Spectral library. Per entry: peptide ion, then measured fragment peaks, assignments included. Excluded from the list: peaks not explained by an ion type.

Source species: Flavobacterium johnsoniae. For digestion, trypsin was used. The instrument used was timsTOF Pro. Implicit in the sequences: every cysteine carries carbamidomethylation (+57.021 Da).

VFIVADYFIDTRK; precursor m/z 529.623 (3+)
* 670.8646 (10000) "y11++"
* 404.2543 (7861) "y3"
* 564.7881 (6587) "y9++"
* 1128.5668 (5171) "y9"
* 779.4446 (3428) "y6"
* 632.3661 (3381) "y5"
* 744.3978 (2673) "y12++"
* 942.5004 (2422) "y7"
* 1057.5391 (2406) "y8"
* 761.4431 (1714) "y6-H2O"
* 219.1490 (1273) "a2"
* 471.7561 (802) "y7++"
* 614.3225 (802) "y10++"
* 247.1425 (770) "b2"
Estimated confidence: firm, 99%

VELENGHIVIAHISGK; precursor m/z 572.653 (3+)
* 1487.8328 (10000) "y14"
* 1616.8798 (3074) "y15"
* 824.4981 (2441) "y8"
* 725.4233 (1984) "y7"
* 678.8842 (1063) "y13-H2O++"
* 404.2524 (908) "y4"
* 291.1677 (787) "y3"
* 735.4149 (726) "y14-H2O++"
* 229.1171 (679) "b2"
* 541.3047 (639) "y5"
* 350.2192 (578) "HIV internal"
* 566.3363 (491) "y11++"
* 679.3719 (464) "y13-NH3++"
* 735.9073 (464) "y14-NH3++"
* 623.3630 (410) "y12++"
* 623.8613 (410) "y12++ M+1"
* 687.8802 (356) "y13++"
Estimated confidence: firm, 99%

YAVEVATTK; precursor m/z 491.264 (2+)
* 747.4225 (10000) "y7"
* 648.3566 (6206) "y6"
* 818.4639 (4272) "y8"
* 519.3157 (3389) "y5"
* 349.2116 (3184) "y3"
* 420.2467 (2197) "y4"
* 630.3459 (1649) "y6-H2O"
* 399.2246 (955) "AVEV internal"
* 207.1139 (859) "a2"
* 463.2234 (690) "b4"
* 230.1497 (667) "y2-H2O"
* 235.1057 (603) "b2"
* 562.2851 (311) "b5"
* 374.2172 (297) "y7++"
Estimated confidence: firm, 99%